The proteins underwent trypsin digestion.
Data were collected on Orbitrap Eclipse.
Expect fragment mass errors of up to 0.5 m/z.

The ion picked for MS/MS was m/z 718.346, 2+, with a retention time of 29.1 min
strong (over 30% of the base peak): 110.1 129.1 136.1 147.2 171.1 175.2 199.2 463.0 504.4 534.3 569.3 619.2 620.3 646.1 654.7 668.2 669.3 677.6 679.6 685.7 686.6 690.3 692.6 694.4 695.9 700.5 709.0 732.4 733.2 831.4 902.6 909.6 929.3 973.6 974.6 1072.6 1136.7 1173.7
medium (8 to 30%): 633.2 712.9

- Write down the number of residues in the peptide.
  Residue count: 12.

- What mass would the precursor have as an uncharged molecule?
  Multiplying (m/z − 1.00728) by 2 gives a neutral mass of 1434.677 Da.

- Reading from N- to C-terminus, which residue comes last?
  Arginine, written R.

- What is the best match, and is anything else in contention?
  TPTYAAVC[Carbamidomethyl]M[Oxidation]HIR [firm, 99%]

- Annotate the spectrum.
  {"y1": 175.2, "y5": 732.4, "y6": 831.4, "y7": 902.6, "y8": 973.6, "y9": 1136.7, "y11(2+)": 668.2, "b2": 199.2, "b5": 534.3, "a2": 171.1, "H immonium": 110.1, "Y immonium": 136.1, "y8 13C": 974.6}

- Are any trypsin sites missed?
  No site was missed.

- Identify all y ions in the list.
  y1, y5, y6, y7, y8, y9 and y11.

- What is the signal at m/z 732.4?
  Peak at m/z 732.4, assigned y5: the last 5 residues (CMHIR), charge 1+.

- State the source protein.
  Glucose-6-phosphate 1-dehydrogenase (TGME49_294200, A0A125YWK7), residues 366 to 377.